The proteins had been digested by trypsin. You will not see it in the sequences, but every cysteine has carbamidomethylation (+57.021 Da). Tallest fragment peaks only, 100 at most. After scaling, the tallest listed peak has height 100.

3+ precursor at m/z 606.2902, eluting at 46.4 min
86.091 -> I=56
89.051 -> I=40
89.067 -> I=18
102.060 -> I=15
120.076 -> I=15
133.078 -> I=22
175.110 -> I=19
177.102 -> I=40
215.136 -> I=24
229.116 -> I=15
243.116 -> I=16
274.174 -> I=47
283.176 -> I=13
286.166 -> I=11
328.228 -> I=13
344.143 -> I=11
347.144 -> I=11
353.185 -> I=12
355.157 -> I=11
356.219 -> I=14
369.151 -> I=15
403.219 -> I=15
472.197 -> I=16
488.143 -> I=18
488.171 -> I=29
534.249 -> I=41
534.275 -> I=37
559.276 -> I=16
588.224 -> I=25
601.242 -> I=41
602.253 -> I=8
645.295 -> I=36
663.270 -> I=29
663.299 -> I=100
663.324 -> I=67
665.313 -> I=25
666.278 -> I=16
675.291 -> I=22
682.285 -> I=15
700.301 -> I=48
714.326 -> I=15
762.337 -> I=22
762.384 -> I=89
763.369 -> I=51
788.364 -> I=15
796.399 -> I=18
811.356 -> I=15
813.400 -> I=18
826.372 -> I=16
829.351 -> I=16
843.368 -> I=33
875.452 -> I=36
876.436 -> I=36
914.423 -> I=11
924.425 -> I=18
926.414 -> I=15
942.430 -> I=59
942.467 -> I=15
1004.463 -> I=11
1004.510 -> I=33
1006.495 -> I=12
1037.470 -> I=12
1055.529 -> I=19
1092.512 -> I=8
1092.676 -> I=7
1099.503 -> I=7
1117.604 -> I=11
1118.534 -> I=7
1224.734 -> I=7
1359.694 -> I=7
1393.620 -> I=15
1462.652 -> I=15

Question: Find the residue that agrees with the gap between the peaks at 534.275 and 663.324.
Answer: The two peaks differ by 129.049; this matches glutamate (E), residue mass 129.043.

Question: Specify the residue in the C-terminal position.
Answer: Residue: arginine (R).

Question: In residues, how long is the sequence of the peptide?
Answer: 15 amino acid residues.

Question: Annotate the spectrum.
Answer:
ion	m/z
y6	762.384
y5	663.324
b8	942.430
y4	534.275
y5-H2O	645.295
y7	875.452
y8	1004.510
b9	1055.529
b7	813.400
b8-H2O	924.425
internal-ELL	356.219
y9	1117.604
y11	1359.694

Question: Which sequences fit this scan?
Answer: VDDQELLELVEMEVR
Confidence in the match: near certain, 99%